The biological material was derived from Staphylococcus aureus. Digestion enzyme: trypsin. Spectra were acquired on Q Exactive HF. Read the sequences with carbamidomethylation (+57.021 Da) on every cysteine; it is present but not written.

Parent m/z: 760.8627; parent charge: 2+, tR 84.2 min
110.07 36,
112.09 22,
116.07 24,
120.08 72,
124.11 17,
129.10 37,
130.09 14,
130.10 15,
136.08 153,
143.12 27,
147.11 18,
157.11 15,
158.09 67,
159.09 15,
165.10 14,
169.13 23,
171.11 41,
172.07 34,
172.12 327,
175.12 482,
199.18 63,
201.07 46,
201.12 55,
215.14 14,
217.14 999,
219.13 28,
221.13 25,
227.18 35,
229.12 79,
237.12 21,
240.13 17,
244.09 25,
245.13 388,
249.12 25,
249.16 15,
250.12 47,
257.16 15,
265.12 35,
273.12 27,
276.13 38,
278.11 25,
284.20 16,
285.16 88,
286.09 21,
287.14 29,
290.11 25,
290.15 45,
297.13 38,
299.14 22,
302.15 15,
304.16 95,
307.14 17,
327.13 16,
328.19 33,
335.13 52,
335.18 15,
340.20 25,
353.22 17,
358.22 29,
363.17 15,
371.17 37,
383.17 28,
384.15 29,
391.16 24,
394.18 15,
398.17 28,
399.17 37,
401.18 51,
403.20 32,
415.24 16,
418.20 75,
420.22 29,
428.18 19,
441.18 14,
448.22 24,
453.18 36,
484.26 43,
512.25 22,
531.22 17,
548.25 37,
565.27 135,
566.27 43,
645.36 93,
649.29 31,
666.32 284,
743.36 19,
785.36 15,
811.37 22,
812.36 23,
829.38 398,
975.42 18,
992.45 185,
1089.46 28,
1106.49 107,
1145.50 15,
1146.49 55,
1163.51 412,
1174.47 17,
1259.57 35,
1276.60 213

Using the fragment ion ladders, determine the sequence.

At charge 2+, a precursor m/z of 760.8627 gives a neutral mass of 1519.711 Da.

In the y series, reading runs from the C-terminus and begins at water plus a proton (19.018):
y1 175.12: +156.10 = R
y2 290.15: +115.03 = D
y3 418.20: +128.05 = Q
y4 565.27: +147.07 = F
y5 666.32: +101.05 = T
y6 829.38: +163.06 = Y
y7 992.45: +163.07 = Y
y8 1106.49: +114.04 = N
y9 1163.51: +57.02 = G
y10 1276.60: +113.09 = L/I
From the last y ion up to MH+: 244.12 = possibly F + P, or L/I + M (order not shown)

b series, N-terminal end first, starting from the mass of a proton (1.007):
b2 245.13: +244.12 = possibly F + P, or L/I + M (order not shown)
b3 358.22: +113.09 = L/I
b4 415.24: +57.02 = G

Combined: <gap 244.12>LGNYYTFQDR. These steps give only the mass of each gap. I and L are not distinguished.

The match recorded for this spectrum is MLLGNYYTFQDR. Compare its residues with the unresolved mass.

ML weighs 244.125, for the gap of 244.12.
Total: 1519.713 Da calculated, 1519.711 Da from the precursor.

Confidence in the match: confident, 99%
Fragment annotation:
175.12  y1+
290.15  y2+
418.20  y3+
565.27  y4+
666.32  y5+
829.38  y6+
992.45  y7+
1106.49  y8+
1163.51  y9+
1276.60  y10+
245.13  b2+
358.22  b3+
415.24  b4+
157.11  y1-H2O+
158.09  y1-NH3+
273.12  y2-NH3+
401.18  y3-NH3+
548.25  y4-NH3+
649.29  y5-NH3+
811.37  y6-H2O+
812.36  y6-NH3+
975.42  y7-NH3+
1089.46  y8-NH3+
1145.50  y9-H2O+
1146.49  y9-NH3+
1259.57  y10-NH3+
340.20  b3-H2O+
512.25  b5-NH3+
217.14  a2+
143.12  internal LG-CO
171.11  internal LG
172.07  internal GN
199.18  internal LL-CO
221.13  internal TF-CO
227.18  internal LL
237.12  internal YT-CO
244.09  internal QD
249.12  internal TF
250.12  internal NY-CO
265.12  internal YT
276.13  internal FQ
278.11  internal NY
284.20  internal LLG
285.16  internal LGN
299.14  internal YY-CO
327.13  internal YY
335.13  internal GNY
391.16  internal FQD
428.18  internal YYT
441.18  internal NYY
448.22  internal LGNY
112.09  imm R-NH3
120.08  imm F
136.08  imm Y